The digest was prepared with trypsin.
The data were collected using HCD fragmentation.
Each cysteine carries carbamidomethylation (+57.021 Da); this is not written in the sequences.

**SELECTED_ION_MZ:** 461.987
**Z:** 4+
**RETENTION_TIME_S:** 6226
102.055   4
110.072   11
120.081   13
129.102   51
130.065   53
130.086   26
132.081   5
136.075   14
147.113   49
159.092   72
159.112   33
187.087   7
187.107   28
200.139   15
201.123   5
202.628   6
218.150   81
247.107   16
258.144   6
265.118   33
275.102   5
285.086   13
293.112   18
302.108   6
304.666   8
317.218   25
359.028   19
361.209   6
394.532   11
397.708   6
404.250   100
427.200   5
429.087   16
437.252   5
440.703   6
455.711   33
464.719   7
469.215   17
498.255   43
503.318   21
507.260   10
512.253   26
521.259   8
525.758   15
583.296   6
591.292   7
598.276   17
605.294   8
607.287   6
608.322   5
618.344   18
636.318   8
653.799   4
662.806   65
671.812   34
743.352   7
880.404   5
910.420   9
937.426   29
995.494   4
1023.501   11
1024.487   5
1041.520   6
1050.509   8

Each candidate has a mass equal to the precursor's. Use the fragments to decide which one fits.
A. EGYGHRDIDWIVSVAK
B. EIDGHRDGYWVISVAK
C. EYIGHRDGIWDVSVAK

(C)
Count of matched b and y ions: 9 for A, 8 for B and 12 for C.

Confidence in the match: 0.99
Fragment ions:
m/z 102.055: a1
m/z 110.072: imm H
m/z 129.102: y1-H2O
m/z 130.086: y1-NH3
m/z 136.075: imm Y
m/z 147.113: y1
m/z 159.092: imm W
m/z 159.112: y3^2
m/z 187.107: int. VS
m/z 200.139: y2-H2O
m/z 201.123: y2-NH3
m/z 202.628: y4^2
m/z 218.150: y2
m/z 258.144: int. SVA
m/z 265.118: a2
m/z 275.102: b2-H2O
m/z 293.112: b2
m/z 317.218: y3
m/z 404.250: y4
m/z 427.200: b7-H2O^2
m/z 455.711: b8-H2O^2
m/z 464.719: b8^2
m/z 503.318: y5
m/z 512.253: b9-H2O^2
m/z 521.259: b9^2
m/z 605.294: b10-H2O^2
m/z 618.344: y6
m/z 662.806: b11-H2O^2
m/z 671.812: b11^2
m/z 910.420: b8-H2O
m/z 1023.501: b9-H2O
m/z 1024.487: b9-NH3